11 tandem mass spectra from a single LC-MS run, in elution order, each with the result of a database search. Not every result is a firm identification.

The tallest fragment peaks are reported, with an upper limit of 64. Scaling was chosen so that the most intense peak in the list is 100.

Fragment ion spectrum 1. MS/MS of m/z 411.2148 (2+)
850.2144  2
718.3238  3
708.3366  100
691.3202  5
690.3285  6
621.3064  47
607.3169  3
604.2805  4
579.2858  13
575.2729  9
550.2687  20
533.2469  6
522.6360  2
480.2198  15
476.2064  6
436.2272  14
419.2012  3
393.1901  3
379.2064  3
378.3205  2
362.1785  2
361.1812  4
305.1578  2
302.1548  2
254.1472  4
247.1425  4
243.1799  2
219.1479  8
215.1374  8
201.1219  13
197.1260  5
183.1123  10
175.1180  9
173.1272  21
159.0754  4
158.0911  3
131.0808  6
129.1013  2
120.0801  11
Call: ISANGGFR
Assignment confidence: 98%
Other possibilities: none close
Precursor error: -5.0 ppm
Matched intensity: 75%
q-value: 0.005
Order not fixed by the main ion series: G6-F7
Explained peaks: imm. F at 120.08; internal SA-CO at 131.08; y1-NH3 at 158.09; internal SA at 159.08; a2 at 173.13; y1 at 175.12; b2-H2O at 183.11; b2 at 201.12; b3-H2O at 254.15; y2-NH3 at 305.16; y3-NH3 at 362.18; y3 at 379.21; y4-NH3 at 419.20; y4 at 436.23; y5-NH3 at 533.25; y5 at 550.27; y6-NH3 at 604.28; y6 at 621.31; y7-H2O at 690.33; y7 at 708.34

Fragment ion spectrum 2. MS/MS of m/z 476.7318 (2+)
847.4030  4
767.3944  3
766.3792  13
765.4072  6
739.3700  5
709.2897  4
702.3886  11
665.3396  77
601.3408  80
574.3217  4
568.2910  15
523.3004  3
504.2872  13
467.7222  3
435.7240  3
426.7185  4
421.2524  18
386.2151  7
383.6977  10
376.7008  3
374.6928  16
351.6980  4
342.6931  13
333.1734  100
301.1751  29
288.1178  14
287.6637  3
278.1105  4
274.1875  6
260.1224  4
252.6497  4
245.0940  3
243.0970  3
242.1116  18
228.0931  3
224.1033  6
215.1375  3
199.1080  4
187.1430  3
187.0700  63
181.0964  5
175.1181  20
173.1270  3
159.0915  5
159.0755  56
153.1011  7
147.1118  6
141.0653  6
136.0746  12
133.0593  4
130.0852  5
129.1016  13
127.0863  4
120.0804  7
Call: none found

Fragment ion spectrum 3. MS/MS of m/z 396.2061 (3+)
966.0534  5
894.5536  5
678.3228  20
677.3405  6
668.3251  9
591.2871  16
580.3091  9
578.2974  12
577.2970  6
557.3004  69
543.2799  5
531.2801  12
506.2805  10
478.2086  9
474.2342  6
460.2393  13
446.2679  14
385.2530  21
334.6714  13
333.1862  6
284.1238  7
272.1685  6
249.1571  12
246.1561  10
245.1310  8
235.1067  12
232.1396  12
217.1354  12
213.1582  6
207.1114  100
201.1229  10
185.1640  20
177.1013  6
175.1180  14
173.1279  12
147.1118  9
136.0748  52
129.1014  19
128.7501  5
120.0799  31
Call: not identified

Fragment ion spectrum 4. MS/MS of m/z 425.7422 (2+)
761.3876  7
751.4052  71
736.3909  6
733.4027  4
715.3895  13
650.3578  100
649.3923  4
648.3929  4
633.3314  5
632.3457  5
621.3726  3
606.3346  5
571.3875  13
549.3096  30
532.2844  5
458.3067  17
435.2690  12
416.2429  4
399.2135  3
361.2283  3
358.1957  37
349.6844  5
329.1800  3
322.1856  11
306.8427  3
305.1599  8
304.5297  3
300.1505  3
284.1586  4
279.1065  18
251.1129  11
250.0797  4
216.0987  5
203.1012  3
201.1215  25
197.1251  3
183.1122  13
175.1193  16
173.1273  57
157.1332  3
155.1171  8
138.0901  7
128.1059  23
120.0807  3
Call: VTTNIFR
Assignment confidence: 98%
Other possibilities: none close
Precursor error: -1.2 ppm
Matched intensity: 64%
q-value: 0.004
Order not fixed by the main ion series: none
Explained peaks: imm. F at 120.08; a2 at 173.13; y1 at 175.12; b2-H2O at 183.11; b2 at 201.12; internal TT at 203.10; internal TN at 216.10; b3-H2O at 284.16; y2-NH3 at 305.16; y2 at 322.19; internal TNI at 329.18; y3 at 435.27; y4-NH3 at 532.28; y4 at 549.31; y5-H2O at 632.35; y5-NH3 at 633.33; y5 at 650.36; y6 at 751.41

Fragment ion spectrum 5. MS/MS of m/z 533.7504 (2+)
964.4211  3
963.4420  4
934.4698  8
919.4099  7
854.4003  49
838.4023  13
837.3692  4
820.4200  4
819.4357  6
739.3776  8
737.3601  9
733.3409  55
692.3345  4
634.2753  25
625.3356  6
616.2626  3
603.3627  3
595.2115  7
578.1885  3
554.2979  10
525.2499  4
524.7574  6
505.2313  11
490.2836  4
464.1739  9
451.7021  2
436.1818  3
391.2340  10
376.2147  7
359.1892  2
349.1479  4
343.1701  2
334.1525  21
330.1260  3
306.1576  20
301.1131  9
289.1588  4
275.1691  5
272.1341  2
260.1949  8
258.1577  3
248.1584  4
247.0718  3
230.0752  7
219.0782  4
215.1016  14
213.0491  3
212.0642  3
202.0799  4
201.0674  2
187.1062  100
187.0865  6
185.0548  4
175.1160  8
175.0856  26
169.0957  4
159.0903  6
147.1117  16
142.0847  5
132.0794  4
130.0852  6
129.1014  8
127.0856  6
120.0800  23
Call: FWVESENR
Assignment confidence: 95%
Other possibilities: none close
Precursor error: -1.6 ppm
Matched intensity: 30%
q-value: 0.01
Order not fixed by the main ion series: S5-E6
Explained peaks: imm. F at 120.08; imm. W at 159.09; y1 at 175.12; y2-NH3 at 272.13; y2 at 289.16; a2 at 306.16; b2 at 334.15; y7-NH3 2+ at 451.70; y4 at 505.23; y5-H2O at 616.26; y5 at 634.28; y6 at 733.34; y7 at 919.41

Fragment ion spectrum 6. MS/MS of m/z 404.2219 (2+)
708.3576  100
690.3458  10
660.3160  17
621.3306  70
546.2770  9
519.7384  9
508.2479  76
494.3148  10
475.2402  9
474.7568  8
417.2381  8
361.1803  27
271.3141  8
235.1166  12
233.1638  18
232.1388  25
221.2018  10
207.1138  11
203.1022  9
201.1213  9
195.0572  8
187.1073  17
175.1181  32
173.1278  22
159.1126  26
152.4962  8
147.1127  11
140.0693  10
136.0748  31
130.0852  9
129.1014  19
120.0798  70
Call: VSLFEGR
Assignment confidence: 98%
Other possibilities: none close
Precursor error: +0.7 ppm
Matched intensity: 67%
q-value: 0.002
Order not fixed by the main ion series: none
Explained peaks: imm. F at 120.08; a2 at 159.11; internal SL-CO at 173.13; y1 at 175.12; b2 at 187.11; internal SL at 201.12; y2 at 232.14; y3 at 361.18; y4 at 508.25; y5 at 621.33; y6-H2O at 690.35; y6 at 708.36

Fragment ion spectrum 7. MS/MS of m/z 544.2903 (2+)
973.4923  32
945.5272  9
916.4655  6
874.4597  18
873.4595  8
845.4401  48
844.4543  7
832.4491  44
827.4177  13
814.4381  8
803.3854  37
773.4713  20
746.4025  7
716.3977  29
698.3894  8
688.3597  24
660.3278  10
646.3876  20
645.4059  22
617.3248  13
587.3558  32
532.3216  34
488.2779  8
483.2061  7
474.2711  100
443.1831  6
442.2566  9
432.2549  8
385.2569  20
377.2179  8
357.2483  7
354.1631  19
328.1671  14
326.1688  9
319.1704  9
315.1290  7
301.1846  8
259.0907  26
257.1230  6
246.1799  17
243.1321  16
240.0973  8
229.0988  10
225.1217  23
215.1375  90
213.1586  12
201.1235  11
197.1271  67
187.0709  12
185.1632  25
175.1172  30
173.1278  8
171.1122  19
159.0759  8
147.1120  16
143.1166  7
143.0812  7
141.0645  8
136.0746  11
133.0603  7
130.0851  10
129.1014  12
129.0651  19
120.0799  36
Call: EIEELPMVK
Assignment confidence: 99%
Other possibilities: none close
Precursor error: +2.7 ppm
Matched intensity: 37%
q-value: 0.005
Order not fixed by the main ion series: E1-I2
Explained peaks: y1-H2O at 129.10; y1-NH3 at 130.09; y1 at 147.11; a2 at 215.14; b2-H2O at 225.12; b2 at 243.13; y2 at 246.18; internal PMV at 328.17; b3-H2O at 354.16; y3 at 377.22; y4 at 474.27; b4-H2O at 483.21; y5 at 587.36; y6-H2O at 698.39; y6 at 716.40; y7 at 845.44
Apparently also in the isolation window: ADQQIFPIR [z=2] - y1 at 175.12; b2 at 187.07; b3 at 315.13; y3 at 385.26; b4 at 443.18; y4 at 532.32; y5 at 645.41

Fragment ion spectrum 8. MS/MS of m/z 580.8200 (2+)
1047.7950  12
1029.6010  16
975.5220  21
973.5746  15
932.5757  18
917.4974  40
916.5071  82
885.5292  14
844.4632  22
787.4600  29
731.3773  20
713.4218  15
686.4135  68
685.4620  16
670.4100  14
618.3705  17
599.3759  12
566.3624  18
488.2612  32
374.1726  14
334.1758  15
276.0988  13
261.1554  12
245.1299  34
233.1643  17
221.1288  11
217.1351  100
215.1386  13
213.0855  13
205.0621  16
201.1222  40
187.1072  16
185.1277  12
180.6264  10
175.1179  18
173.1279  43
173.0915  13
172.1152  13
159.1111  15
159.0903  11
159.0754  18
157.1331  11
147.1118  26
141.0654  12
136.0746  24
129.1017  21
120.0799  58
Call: unidentified

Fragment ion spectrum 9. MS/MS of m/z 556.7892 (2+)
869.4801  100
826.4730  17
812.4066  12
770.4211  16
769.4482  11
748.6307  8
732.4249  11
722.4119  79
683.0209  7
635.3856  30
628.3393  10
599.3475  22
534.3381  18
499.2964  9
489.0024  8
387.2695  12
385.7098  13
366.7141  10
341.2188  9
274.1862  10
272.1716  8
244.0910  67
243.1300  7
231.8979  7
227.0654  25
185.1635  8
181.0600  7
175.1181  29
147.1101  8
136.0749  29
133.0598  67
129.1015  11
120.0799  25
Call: DQFSTFLVR
Assignment confidence: 99%
Other possibilities: none close
Precursor error: -2.1 ppm
Matched intensity: 56%
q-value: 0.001
Order not fixed by the main ion series: D1-Q2
Explained peaks: imm. F at 120.08; y1 at 175.12; b2-NH3 at 227.07; b2 at 244.09; y2 at 274.19; y3 at 387.27; y4 at 534.34; y5 at 635.39; y6 at 722.41; y7 at 869.48

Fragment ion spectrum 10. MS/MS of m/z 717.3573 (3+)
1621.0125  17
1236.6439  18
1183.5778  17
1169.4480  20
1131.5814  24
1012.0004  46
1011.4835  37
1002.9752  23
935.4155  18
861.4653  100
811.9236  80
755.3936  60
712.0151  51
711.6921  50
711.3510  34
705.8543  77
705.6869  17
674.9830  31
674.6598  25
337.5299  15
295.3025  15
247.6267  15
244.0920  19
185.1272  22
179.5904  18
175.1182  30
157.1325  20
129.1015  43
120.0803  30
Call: no reliable match

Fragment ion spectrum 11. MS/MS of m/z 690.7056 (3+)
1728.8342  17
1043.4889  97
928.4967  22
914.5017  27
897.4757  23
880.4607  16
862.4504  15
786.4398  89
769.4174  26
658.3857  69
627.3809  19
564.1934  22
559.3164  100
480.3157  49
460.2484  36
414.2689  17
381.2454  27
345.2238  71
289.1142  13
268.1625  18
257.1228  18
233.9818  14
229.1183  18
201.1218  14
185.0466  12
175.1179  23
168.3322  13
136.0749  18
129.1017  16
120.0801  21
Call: none found

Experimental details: Digestion protease: trypsin. Instrument: Orbitrap Exploris 480 (fragmentation by HCD).